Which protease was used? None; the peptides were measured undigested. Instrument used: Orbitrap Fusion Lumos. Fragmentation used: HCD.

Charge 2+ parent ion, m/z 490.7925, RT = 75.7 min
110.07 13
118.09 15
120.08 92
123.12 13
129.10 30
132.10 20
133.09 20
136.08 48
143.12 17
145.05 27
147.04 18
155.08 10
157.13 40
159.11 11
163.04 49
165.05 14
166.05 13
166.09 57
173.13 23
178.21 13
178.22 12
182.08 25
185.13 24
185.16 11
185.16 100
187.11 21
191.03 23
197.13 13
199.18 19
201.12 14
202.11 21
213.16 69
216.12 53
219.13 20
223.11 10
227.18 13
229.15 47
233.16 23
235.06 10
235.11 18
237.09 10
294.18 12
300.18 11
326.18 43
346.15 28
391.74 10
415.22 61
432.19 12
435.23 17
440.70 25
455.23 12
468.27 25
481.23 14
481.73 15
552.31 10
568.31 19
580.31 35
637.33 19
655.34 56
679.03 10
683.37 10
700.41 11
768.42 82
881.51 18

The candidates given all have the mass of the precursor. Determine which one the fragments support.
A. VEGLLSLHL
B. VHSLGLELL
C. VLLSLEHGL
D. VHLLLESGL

VLLSLEHGL (C). The counts of b and y ions that match are 2 for A, 2 for B, 8 for C and 2 for D.

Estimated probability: 99%
Interpreted peaks:
y1 132.10
y3 326.18
y4 455.23
y5 568.31
y6 655.34
y7 768.42
y8 881.51
b2 213.16
y6-18 637.33
a2 185.16
immonium H 110.07